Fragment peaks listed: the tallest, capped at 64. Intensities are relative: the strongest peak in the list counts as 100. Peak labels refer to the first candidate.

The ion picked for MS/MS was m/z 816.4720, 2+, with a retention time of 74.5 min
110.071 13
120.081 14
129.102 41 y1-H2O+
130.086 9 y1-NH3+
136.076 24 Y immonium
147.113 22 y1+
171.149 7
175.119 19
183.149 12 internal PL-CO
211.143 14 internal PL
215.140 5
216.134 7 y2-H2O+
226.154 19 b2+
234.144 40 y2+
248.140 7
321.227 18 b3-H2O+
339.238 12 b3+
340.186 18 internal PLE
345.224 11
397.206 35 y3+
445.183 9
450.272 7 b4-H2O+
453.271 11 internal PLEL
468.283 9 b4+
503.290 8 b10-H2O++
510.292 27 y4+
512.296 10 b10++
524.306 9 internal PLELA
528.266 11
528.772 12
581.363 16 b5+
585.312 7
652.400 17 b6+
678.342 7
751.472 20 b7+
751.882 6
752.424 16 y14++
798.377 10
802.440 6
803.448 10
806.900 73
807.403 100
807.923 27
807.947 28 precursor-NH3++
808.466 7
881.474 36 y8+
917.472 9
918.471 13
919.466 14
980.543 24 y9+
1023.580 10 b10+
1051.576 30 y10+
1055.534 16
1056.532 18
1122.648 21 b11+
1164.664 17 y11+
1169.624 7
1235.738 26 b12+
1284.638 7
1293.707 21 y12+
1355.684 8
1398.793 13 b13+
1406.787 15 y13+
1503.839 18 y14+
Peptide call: KPLELAVGNTVLYSK
Probability correct: 99%
Competing matches: nothing close
PTMs: none
Formula: C75H126N18O22
Calculated monoisotopic mass: 1630.9294 Da
Cleavages seen: 12 of 14
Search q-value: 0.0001
Species: Marchantia polymorpha
Observed mass: 1630.929 Da
Order not shown by the fragments: G8-T10

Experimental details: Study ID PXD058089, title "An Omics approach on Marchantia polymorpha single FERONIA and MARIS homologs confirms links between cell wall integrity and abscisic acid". The origin of the sample is Marchantia polymorpha. The sample: run type: fraction series; material: thallus with rhizoids; pooled conditions: Tak-1, Tak-2, Mpfer-1, Mpmri-1; extract: strong cation exchange fractionation; fraction: SCX fraction 7. Proteolytic enzyme: trypsin. Spectra were recorded on Q Exactive Plus using HCD fragmentation.